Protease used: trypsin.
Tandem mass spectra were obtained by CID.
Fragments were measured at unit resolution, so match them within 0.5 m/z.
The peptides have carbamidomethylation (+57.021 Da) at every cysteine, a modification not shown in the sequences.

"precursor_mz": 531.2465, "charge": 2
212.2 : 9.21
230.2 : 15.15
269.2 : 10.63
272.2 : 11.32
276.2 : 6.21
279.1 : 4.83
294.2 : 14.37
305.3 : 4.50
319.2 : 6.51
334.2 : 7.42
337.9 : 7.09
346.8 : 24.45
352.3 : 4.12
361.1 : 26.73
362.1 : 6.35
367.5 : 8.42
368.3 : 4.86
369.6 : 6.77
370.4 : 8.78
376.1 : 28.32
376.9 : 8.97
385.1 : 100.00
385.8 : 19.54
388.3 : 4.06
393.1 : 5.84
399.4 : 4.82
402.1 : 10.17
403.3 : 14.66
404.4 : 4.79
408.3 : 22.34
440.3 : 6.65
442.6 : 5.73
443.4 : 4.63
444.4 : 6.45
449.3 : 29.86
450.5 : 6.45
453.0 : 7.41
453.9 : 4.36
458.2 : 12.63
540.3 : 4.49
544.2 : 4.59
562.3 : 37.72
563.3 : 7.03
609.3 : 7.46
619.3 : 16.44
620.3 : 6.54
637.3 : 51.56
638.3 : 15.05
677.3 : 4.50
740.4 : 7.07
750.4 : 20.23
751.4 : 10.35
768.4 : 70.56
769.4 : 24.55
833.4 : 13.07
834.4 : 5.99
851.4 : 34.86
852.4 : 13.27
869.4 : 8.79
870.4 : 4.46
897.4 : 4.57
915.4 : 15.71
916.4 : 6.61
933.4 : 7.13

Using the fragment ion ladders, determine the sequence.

Precursor at m/z 531.2465 and 2+, hence neutral mass 1060.478 Da.

Reading from the C-terminal end, the y series starts at water plus a proton (19.018):
y2 294.2: +275.2 = a gap that may be C(+57.02) + D, or F + K/Q, or K/Q + M(+15.99) (this step gives no order)
y4 562.3: +268.1 = a gap that may be H + M (this step gives no order)
y5 677.3: +115.0 = D
y6 833.4: +156.1 = R
How far from the last y ion to MH+? 228.1 = a gap that may be D + L/I, or E + V, or M + P, or N + N (this step gives no order)

Starting from a proton (1.007), the b series reads from the N-terminus:
b 637.3: +636.3 = a gap that this step does not resolve
b 768.4: +131.1 = M
b 915.4: +147.0 = perhaps F, or M(+15.99)
Taking water and the last b ion from MH+ leaves 128.1 = K/Q

From b 637.3, y 562.3 and the neutral mass: 137.1 = H

That gives [228.1 Da]RDHM[147.0 Da](K/Q); these steps do not settle the rest.

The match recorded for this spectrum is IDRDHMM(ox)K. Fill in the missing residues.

228.1 Da is ID, whose residues add up to 228.111.
147.0 Da is M(ox), whose residues add up to 147.035.
The whole peptide comes to 1060.479 Da, against 1060.478 measured.

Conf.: very strong, 98%
Fragment annotation:
212.2	b2-17
276.2	y2-18
294.2	y2
385.1	b3 or b6(2+)
458.2	b7(2+)
544.2	y4-18
562.3	y4
563.3	y4 isotope
609.3	a5
619.3	b5-18
637.3	b5
638.3	b5 isotope
677.3	y5
740.4	a6
750.4	b6-18
768.4	b6
769.4	b6 isotope
833.4	y6
834.4	y6 isotope
897.4	b7-18
915.4	b7
916.4	b7 isotope